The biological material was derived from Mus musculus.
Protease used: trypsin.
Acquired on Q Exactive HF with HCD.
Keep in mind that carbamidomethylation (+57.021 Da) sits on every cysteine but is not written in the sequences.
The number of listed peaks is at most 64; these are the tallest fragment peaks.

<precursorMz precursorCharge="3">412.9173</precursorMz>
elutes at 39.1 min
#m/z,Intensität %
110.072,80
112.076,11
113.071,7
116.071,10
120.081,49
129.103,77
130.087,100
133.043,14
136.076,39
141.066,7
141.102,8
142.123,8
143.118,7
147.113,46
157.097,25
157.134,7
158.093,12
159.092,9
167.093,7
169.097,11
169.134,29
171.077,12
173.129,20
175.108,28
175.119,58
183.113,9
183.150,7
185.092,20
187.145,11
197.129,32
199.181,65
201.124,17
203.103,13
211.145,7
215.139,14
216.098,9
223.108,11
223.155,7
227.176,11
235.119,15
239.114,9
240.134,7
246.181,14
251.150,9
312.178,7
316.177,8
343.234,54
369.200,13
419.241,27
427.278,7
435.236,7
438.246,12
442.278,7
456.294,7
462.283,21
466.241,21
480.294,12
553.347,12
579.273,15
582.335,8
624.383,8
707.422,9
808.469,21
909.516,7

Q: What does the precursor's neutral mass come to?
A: Taking the proton mass 1.00728 off the m/z and then multiplying by 3 gives 1235.730 Da.

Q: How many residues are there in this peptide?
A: 11 amino acid residues.

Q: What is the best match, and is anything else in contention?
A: {"IITTTNLHPVK": 0.99}

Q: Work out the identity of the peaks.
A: 110.072 Imm-H | 129.103 y1-H2O | 130.087 y1-NH3 | 147.113 y1 | 199.181 a2 | 227.176 b2 | 246.181 y2 | 343.234 y3 | 462.283 y4-H2O | 466.241 TNLH internal | 480.294 y4 | 707.422 y6 | 808.469 y7 | 909.516 y8

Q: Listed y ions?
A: y1, y2, y3, y4, y6, y7 and y8.